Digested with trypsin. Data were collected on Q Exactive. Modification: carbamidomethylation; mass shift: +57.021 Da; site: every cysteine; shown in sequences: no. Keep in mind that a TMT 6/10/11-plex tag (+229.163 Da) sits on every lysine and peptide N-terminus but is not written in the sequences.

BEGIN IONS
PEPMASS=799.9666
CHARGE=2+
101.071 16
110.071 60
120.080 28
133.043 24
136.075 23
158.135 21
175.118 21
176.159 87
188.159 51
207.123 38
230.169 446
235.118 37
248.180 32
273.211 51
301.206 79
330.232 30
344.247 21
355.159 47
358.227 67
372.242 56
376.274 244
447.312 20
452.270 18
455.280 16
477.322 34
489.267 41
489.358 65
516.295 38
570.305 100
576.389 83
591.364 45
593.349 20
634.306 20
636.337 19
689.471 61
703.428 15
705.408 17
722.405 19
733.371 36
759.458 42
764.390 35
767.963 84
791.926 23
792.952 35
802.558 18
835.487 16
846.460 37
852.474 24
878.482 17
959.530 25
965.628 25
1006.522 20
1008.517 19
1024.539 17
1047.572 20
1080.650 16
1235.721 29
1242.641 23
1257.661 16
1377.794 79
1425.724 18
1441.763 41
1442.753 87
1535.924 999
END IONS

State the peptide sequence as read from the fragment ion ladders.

With a charge of 2+, the precursor at m/z 799.9666 amounts to 1597.919 Da as a neutral molecule.

y series (read from the C-terminus; start 19.018, water plus a proton):
y1 376.274: +357.256 = K(+229.16)
y2 489.358: +113.084 = L/I
y3 576.389: +87.031 = S
y4 689.471: +113.082 = L/I
y5 802.558: +113.087 = L/I
y6 965.628: +163.070 = Y
y7 1080.650: +115.022 = D
The last y ion falls 518.28 short of MH+, which corresponds to a gap (residues unknown)

Take a proton (1.007) as the start and read the b series from the N-terminus:
b1 301.206: +300.199 = A with the terminal +229.16
b2 372.242: +71.036 = A
b4 634.306: +262.064 = possibly D + M(+15.99), or M + M

Given the precursor mass, the b ion at 372.242 and the y ion at 1080.650 break bonds that are 147.04 apart: M(+15.99)

Peptide: AAM(+15.99)DYILSIK | calculated mass: 1597.916 Da. Note that the steps do not separate L from I.

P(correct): 0.99
Interpreted peaks:
| m/z | ion |
|---|---|
| 376.27 | y1+ |
| 489.36 | y2+ |
| 576.39 | y3+ |
| 689.47 | y4+ |
| 802.56 | y5+ |
| 965.63 | y6+ |
| 1080.65 | y7+ |
| 301.21 | b1+ |
| 372.24 | b2+ |
| 634.31 | b4+ |
| 455.28 | b3-CH4SO+ |
| 570.31 | b4-CH4SO+ |
| 733.37 | b5-CH4SO+ |
| 959.53 | b7-CH4SO+ |
| 273.21 | a1+ |
| 344.25 | a2+ |
| 767.96 | prec-CH4SO++ |
| 136.08 | imm. Y |
| 230.17 | tag ion |